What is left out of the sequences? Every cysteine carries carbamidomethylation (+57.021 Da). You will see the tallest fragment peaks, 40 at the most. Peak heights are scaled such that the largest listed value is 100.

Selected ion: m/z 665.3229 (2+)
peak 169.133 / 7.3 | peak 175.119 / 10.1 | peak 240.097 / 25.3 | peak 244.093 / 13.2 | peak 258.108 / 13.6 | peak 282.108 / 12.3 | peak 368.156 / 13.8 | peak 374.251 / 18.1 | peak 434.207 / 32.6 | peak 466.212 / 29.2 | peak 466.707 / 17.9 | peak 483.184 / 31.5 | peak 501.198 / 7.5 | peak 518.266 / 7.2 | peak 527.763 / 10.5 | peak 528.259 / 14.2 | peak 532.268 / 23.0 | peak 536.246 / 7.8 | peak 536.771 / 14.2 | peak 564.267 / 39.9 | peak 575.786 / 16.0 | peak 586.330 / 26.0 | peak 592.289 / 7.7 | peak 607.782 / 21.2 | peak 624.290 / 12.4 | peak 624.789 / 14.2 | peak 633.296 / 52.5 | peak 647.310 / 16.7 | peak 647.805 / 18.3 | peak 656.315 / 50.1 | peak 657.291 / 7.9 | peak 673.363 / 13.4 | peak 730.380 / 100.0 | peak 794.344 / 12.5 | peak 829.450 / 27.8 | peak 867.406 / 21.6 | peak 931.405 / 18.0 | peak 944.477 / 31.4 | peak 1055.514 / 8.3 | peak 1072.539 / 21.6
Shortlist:
1. EQQDVGSPDKAR, probability 99%
Modified residues: none; Chemical formula: C53H88N18O22; Mass error: -0.6 ppm; Cleavages seen: 8 of 11; Precursor neutral mass: 1328.631 Da; Residues whose order the peaks leave open: E1-Q2, P8-D9, K10-A11
Ion assignments:
peak 169.133 / 7.3 = ? | peak 175.119 / 10.1 = y1 | peak 240.097 / 25.3 = b2-H2O | peak 244.093 / 13.2 = internal-QD | peak 258.108 / 13.6 = b2 | peak 282.108 / 12.3 = ? | peak 368.156 / 13.8 = b3-H2O | peak 374.251 / 18.1 = y3 | peak 434.207 / 32.6 = ? | peak 466.212 / 29.2 = ? | peak 466.707 / 17.9 = ? | peak 483.184 / 31.5 = b4-H2O | peak 501.198 / 7.5 = b4 | peak 518.266 / 7.2 = ? | peak 527.763 / 10.5 = y10-H2O++ | peak 528.259 / 14.2 = y10-NH3++ | peak 532.268 / 23.0 = ? | peak 536.246 / 7.8 = ? | peak 536.771 / 14.2 = y10++ | peak 564.267 / 39.9 = ? | peak 575.786 / 16.0 = ? | peak 586.330 / 26.0 = y5 | peak 592.289 / 7.7 = y11-NH3++ | peak 607.782 / 21.2 = ? | peak 624.290 / 12.4 = ? | peak 624.789 / 14.2 = ? | peak 633.296 / 52.5 = ? | peak 647.310 / 16.7 = ? | peak 647.805 / 18.3 = ? | peak 656.315 / 50.1 = precursor-H2O++ | peak 657.291 / 7.9 = b6 | peak 673.363 / 13.4 = y6 | peak 730.380 / 100.0 = y7 | peak 794.344 / 12.5 = ? | peak 829.450 / 27.8 = y8 | peak 867.406 / 21.6 = ? | peak 931.405 / 18.0 = ? | peak 944.477 / 31.4 = y9 | peak 1055.514 / 8.3 = y10-NH3 | peak 1072.539 / 21.6 = y10

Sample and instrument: The sample: run type: standard. Note that fragmentation was by HCD. Material: synthetic peptides.